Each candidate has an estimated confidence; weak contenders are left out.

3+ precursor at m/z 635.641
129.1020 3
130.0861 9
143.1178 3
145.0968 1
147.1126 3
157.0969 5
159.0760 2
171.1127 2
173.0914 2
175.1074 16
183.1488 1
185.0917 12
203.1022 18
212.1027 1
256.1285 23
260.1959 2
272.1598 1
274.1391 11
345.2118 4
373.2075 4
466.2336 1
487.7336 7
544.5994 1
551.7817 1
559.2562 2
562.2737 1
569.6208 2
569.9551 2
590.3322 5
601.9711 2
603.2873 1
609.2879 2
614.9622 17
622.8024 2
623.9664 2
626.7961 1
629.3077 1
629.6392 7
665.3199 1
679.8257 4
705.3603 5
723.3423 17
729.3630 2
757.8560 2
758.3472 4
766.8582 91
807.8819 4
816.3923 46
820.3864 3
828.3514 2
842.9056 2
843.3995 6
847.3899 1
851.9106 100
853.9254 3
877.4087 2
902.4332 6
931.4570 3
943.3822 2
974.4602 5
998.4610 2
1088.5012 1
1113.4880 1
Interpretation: TTAVSSNRNPGDDGC[Carbamidomethyl]LLK, 99%
Formula: C76H129N25O30S | Theoretical neutral mass: 1903.9058 Da | Bond coverage: 15 of 17 | Measured neutral mass: 1903.901 Da
Peaks accounted for:
129.1020 3 y1-H2O
130.0861 9 y1-NH3
143.1178 3 internal AV-CO
145.0968 1 internal TA-CO
147.1126 3 y1
157.0969 5 none
159.0760 2 none
171.1127 2 internal AV
173.0914 2 internal TA
175.1074 16 a2
183.1488 1 none
185.0917 12 b2-H2O
203.1022 18 b2
212.1027 1 internal NP
256.1285 23 b3-H2O
260.1959 2 y2
272.1598 1 internal TAV
274.1391 11 b3
345.2118 4 a4
373.2075 4 b4
466.2336 1 b9++
487.7336 7 y9++
544.5994 1 y15+++
551.7817 1 none
559.2562 2 none
562.2737 1 none
569.6208 2 none
569.9551 2 none
590.3322 5 y5
601.9711 2 none
603.2873 1 none
609.2879 2 none
614.9622 17 none
622.8024 2 y11++
623.9664 2 none
626.7961 1 none
629.3077 1 none
629.6392 7 prec-H2O+++
665.3199 1 none
679.8257 4 y12++
705.3603 5 y6
723.3423 17 y13++
729.3630 2 none
757.8560 2 y14-H2O++
758.3472 4 y14-NH3++
766.8582 91 y14++
807.8819 4 y15-NH3++
816.3923 46 y15++
820.3864 3 y7
828.3514 2 none
842.9056 2 y16-H2O++
843.3995 6 y16-NH3++
847.3899 1 none
851.9106 100 y16++
853.9254 3 none
877.4087 2 y8
902.4332 6 y17++
931.4570 3 b9
943.3822 2 none
974.4602 5 y9
998.4610 2 none
1088.5012 1 y10
1113.4880 1 none

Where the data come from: Experimental condition: run type: standard. Fragmented by HCD. These are synthetic peptides, not a digest.